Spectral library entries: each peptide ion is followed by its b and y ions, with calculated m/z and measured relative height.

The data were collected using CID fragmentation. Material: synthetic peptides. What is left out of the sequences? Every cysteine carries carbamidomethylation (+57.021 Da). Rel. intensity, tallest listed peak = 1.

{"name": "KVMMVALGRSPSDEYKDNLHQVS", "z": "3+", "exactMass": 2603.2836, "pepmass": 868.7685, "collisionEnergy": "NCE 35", "mz": [333.177, 359.211, 470.236, 470.746, 490.252, 493.786, 552.278, 583.320, 589.320, 616.799, 629.344, 660.357, 674.312, 686.857, 697.363, 751.379, 766.355, 773.441, 809.871, 812.390, 830.463, 832.910, 887.921, 896.958, 916.432, 940.485, 954.471, 972.974, 986.564, 1008.493, 1011.493, 1058.027, 1068.035, 1073.596, 1103.548, 1123.547, 1136.564, 1189.067, 1200.594, 1232.591, 1238.602, 1372.708, 1501.750], "i": [0.037, 0.037, 0.111, 0.037, 0.074, 0.037, 0.074, 0.037, 0.148, 0.074, 0.037, 0.148, 0.037, 0.481, 0.148, 0.259, 0.148, 0.222, 0.148, 0.259, 0.037, 0.185, 0.074, 0.074, 0.296, 0.074, 0.296, 0.222, 0.037, 0.519, 0.111, 0.370, 0.259, 0.074, 0.074, 0.370, 1.000, 0.926, 0.037, 0.111, 0.370, 0.037, 0.037], "ion": ["y3", "b3", "y4", "y8^2", "b4", "b9^2", "y9^2", "y5", "b5", "y10^2", "b12^2", "b6", "y11^2", "b13^2", "y6", "b14^2", "y13^2", "b7", "y14^2", "y7", "b8", "b15^2", "y15^2", "b16^2", "y16^2", "y8", "b17^2", "y17^2", "b9", "y18^2", "b18^2", "y19^2", "b19^2", "b10", "y9", "y20^2", "b20^2", "y21^2", "b21^2", "y10", "y22^2", "b13", "b14"]}

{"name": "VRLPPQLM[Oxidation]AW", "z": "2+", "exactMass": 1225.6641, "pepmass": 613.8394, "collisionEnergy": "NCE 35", "mz": [205.097, 256.177, 276.134, 369.261, 402.758, 423.170, 466.314, 476.276, 511.794, 536.254, 563.366, 564.305, 691.425, 761.365, 804.509, 858.418, 951.544, 971.502, 1022.582], "i": [0.110, 0.210, 0.170, 0.270, 0.040, 0.100, 0.080, 0.260, 1.000, 0.110, 0.010, 0.020, 0.150, 0.070, 0.190, 0.340, 0.290, 0.340, 0.230], "ion": ["y1", "b2", "y2", "b3", "b7^2", "y3", "b4", "b8^2", "b9^2", "y4", "b5", "y9^2", "b6", "y6", "b7", "y7", "b8", "y8", "b9"]}

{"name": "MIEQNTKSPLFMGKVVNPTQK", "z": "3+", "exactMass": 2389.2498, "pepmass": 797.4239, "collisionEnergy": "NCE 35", "mz": [245.132, 275.171, 294.161, 343.695, 374.174, 376.219, 393.229, 423.213, 457.277, 473.272, 485.788, 502.233, 515.255, 551.308, 571.797, 587.315, 616.276, 624.842, 645.332, 681.384, 686.383, 710.852, 717.324, 729.911, 739.363, 773.427, 785.452, 803.410, 837.474, 845.419, 852.944, 887.998, 902.478, 913.547, 932.451, 945.019, 959.500, 970.568, 1008.026, 1009.049, 1029.503, 1058.550, 1073.570, 1101.609, 1122.579, 1130.112, 1142.587, 1248.677, 1289.656, 1361.761, 1420.696, 1458.814, 1477.718, 1545.846, 1673.941], "i": [0.057, 0.057, 0.023, 0.023, 0.115, 0.069, 0.023, 0.034, 0.126, 0.414, 0.161, 0.092, 0.080, 0.184, 0.080, 0.437, 0.126, 0.161, 0.126, 0.080, 0.805, 1.000, 0.402, 0.425, 0.092, 0.713, 0.919, 0.034, 0.552, 0.149, 0.575, 0.517, 0.310, 0.230, 0.253, 0.770, 0.667, 0.793, 0.069, 0.287, 0.034, 0.310, 0.942, 0.299, 0.437, 0.046, 0.218, 0.115, 0.184, 0.023, 0.161, 0.046, 0.069, 0.034, 0.011], "ion": ["b2", "y2", "y5^2", "y6^2", "b3", "y3", "y7^2", "b7^2", "y8^2", "y4", "y9^2", "b4", "b9^2", "y10^2", "b10^2", "y5", "b5", "y11^2", "b11^2", "y12^2", "y6", "b12^2", "b6", "y13^2", "b13^2", "y14^2", "y7", "b14^2", "y15^2", "b7", "b15^2", "y16^2", "b16^2", "y8", "b8", "y17^2", "b17^2", "y9", "b18^2", "y18^2", "b9", "b19^2", "y19^2", "y10", "b20^2", "y20^2", "b10", "y11", "b11", "y12", "b12", "y13", "b13", "y14", "y15"]}

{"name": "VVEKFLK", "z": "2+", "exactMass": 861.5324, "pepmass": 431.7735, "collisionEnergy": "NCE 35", "mz": [147.113, 199.144, 228.644, 260.197, 328.187, 332.705, 382.239, 407.265, 456.282, 535.360, 603.350, 664.403, 716.434, 763.471], "i": [0.050, 0.230, 0.010, 0.020, 0.020, 0.020, 0.260, 0.070, 0.020, 0.120, 0.030, 1.000, 0.130, 0.150], "ion": ["y1", "b2", "b4^2", "y2", "b3", "y5^2", "y6^2", "y3", "b4", "y4", "b5", "y5", "b6", "y6"]}

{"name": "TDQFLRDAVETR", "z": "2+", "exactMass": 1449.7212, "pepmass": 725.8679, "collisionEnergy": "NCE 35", "mz": [276.167, 405.209, 480.267, 492.209, 504.278, 523.767, 553.801, 575.315, 605.293, 617.831, 638.812, 675.344, 690.342, 761.394, 876.421, 947.458, 959.527, 1046.526, 1175.569, 1276.617], "i": [0.210, 0.020, 0.010, 0.020, 0.020, 0.010, 0.020, 0.190, 0.010, 1.000, 0.020, 0.010, 0.080, 0.030, 0.160, 0.020, 0.050, 0.050, 0.350, 0.030], "ion": ["y2", "y3", "y8^2", "b4", "y4", "b9^2", "y9^2", "y5", "b5", "y10^2", "b11^2", "y11^2", "y6", "b6", "b7", "b8", "y8", "b9", "b10", "b11"]}

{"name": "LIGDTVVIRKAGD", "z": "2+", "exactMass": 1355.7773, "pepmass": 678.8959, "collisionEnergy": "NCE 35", "mz": [227.175, 262.103, 284.197, 379.730, 390.198, 399.224, 429.264, 479.788, 484.300, 500.271, 537.301, 546.299, 548.348, 565.812, 583.866, 599.340, 612.377, 622.354, 659.383, 698.408, 758.452, 811.492, 857.520, 958.568, 967.594, 1073.595, 1095.688, 1130.616], "i": [0.080, 0.020, 0.110, 0.020, 0.070, 0.130, 0.030, 0.340, 0.020, 0.080, 0.110, 0.730, 0.140, 1.000, 0.350, 0.220, 0.770, 0.410, 0.290, 0.050, 0.490, 0.070, 0.220, 0.370, 0.130, 0.050, 0.060, 0.460], "ion": ["b2", "y3", "b3", "y7^2", "y4", "b4", "y8^2", "y9^2", "b9^2", "b5", "y10^2", "y5", "b10^2", "y11^2", "b11^2", "b6", "b12^2", "y12^2", "y6", "b7", "y7", "b8", "y8", "y9", "b9", "y10", "b10", "y11"]}

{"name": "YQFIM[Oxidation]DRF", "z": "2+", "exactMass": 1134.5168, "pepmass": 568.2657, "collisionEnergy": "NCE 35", "mz": [166.086, 292.129, 292.628, 322.187, 422.705, 437.214, 439.198, 485.726, 486.734, 552.282, 584.250, 697.334, 699.317, 814.344, 844.402, 970.445, 972.461], "i": [0.030, 0.450, 0.040, 0.030, 0.040, 0.060, 0.120, 0.400, 0.140, 0.050, 0.130, 0.200, 0.030, 0.020, 1.000, 0.130, 0.010], "ion": ["y1", "b2", "y4^2", "y2", "y6^2", "y3", "b3", "b7^2", "y7^2", "b4", "y4", "y5", "b5", "b6", "y6", "b7", "y7"]}

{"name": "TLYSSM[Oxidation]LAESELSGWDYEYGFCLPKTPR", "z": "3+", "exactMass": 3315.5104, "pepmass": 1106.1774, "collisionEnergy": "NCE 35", "mz": [378.202, 436.245, 501.314, 509.779, 538.289, 598.367, 619.821, 684.342, 711.451, 765.874, 812.386, 823.388, 871.482, 883.423, 916.427, 944.938, 988.454, 1012.466, 1018.550, 1044.996, 1075.572, 1109.517, 1153.033, 1217.555, 1228.540, 1238.635, 1253.073, 1309.615, 1341.624, 1367.678, 1383.133, 1426.649, 1428.656, 1470.165, 1472.656, 1523.180, 1530.741, 1551.697, 1571.707, 1608.239, 1645.768, 1671.757, 1786.784, 1888.869], "i": [0.020, 0.030, 0.020, 0.030, 0.090, 0.180, 0.110, 0.060, 0.060, 0.110, 0.050, 0.150, 0.030, 0.040, 0.150, 0.350, 0.630, 0.100, 0.040, 0.350, 0.120, 0.020, 0.760, 0.880, 0.050, 0.020, 1.000, 0.460, 0.050, 0.030, 0.210, 0.320, 0.090, 0.790, 0.050, 0.040, 0.020, 0.630, 0.050, 0.020, 0.020, 0.060, 0.020, 0.010], "ion": ["b3", "y7^2", "y4", "y8^2", "y9^2", "y5", "y10^2", "y11^2", "y6", "y12^2", "b7", "y13^2", "y7", "b8", "y14^2", "y15^2", "y16^2", "b9", "y8", "y17^2", "y9", "y18^2", "y19^2", "y20^2", "b11", "y10", "y21^2", "y22^2", "b12", "y11", "y23^2", "y24^2", "b13", "y25^2", "b25^2", "b26^2", "y12", "y26^2", "b27^2", "y27^2", "y13", "b15", "b16", "y15"]}

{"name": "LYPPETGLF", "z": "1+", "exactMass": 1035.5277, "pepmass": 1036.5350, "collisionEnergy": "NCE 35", "mz": [663.335, 701.350, 758.372, 760.388, 871.456], "i": [0.010, 0.010, 0.010, 1.000, 0.090], "ion": ["y6", "b6", "b7", "y7", "b8"]}

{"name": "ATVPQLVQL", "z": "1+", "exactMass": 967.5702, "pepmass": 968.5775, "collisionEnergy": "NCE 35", "mz": [610.356, 697.424, 709.424, 796.493, 837.483, 897.540], "i": [0.090, 1.000, 0.270, 0.070, 0.200, 0.010], "ion": ["b6", "y6", "b7", "y7", "b8", "y8"]}

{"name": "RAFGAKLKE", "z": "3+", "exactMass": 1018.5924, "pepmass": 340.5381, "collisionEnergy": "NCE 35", "mz": [148.060, 195.123, 216.621, 228.146, 259.171, 276.155, 294.689, 316.187, 323.200, 372.729, 375.214, 389.239, 396.734, 432.235, 436.777, 503.272, 517.334, 588.372, 631.367, 645.393, 744.452], "i": [0.500, 0.054, 0.018, 0.196, 0.107, 0.089, 0.107, 0.018, 0.125, 0.322, 0.196, 0.393, 0.018, 0.411, 1.000, 0.518, 0.179, 0.036, 0.179, 0.054, 0.143], "ion": ["y1", "y3^2", "b4^2", "b2", "y4^2", "y2", "y5^2", "b6^2", "y6^2", "b7^2", "b3", "y3", "y7^2", "b4", "b8^2", "b5", "y4", "y5", "b6", "y6", "b7"]}

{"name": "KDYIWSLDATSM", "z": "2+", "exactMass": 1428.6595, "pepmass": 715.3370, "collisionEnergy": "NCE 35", "mz": [237.090, 244.129, 338.138, 407.193, 409.175, 520.277, 524.202, 546.772, 597.295, 637.286, 640.812, 706.356, 724.318, 793.388, 906.472, 910.398, 1021.499, 1023.482, 1092.536, 1193.584, 1280.616], "i": [0.089, 0.044, 0.044, 0.022, 0.044, 0.355, 0.178, 0.044, 0.089, 0.111, 0.267, 1.000, 0.089, 0.067, 0.378, 0.378, 0.111, 0.044, 0.111, 0.244, 0.067], "ion": ["y2", "b2", "y3", "b3", "y4", "b4", "y5", "b9^2", "b10^2", "y6", "b11^2", "b5", "y7", "b6", "b7", "y8", "b8", "y9", "b9", "b10", "b11"]}

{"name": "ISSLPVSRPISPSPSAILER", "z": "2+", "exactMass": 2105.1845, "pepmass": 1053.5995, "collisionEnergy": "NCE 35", "mz": [401.239, 417.246, 525.819, 528.788, 530.330, 569.335, 585.330, 597.361, 601.367, 633.856, 684.393, 688.399, 709.904, 711.907, 753.420, 755.423, 785.452, 788.938, 804.957, 840.494, 845.480, 853.483, 872.484, 902.022, 910.025, 937.547, 953.541, 966.544, 969.536, 997.057, 1056.568, 1137.663, 1169.652, 1234.715, 1266.705, 1321.747, 1422.806, 1505.832, 1576.869, 1689.953, 1803.037, 1906.076, 1932.080], "i": [0.010, 0.030, 0.010, 0.010, 0.040, 0.010, 0.020, 0.030, 0.040, 0.030, 0.010, 0.030, 0.020, 0.060, 0.050, 0.090, 0.160, 0.050, 0.010, 0.300, 0.180, 0.230, 0.050, 0.040, 0.130, 0.030, 0.200, 0.040, 0.310, 0.040, 0.010, 0.100, 0.040, 0.020, 1.000, 0.070, 0.020, 0.040, 0.050, 0.270, 0.070, 0.020, 0.270], "ion": ["b4", "y3", "b10^2", "y10^2", "y4", "b11^2", "y11^2", "b6", "y5", "y12^2", "b7", "y6", "b14^2", "y13^2", "b15^2", "y14^2", "y7", "b16^2", "y15^2", "b8", "b17^2", "y16^2", "y8", "b18^2", "y17^2", "b9", "y18^2", "b19^2", "y9", "y19^2", "y10", "b11", "y11", "b12", "y12", "b13", "y13", "b15", "b16", "b17", "b18", "y18", "b19"]}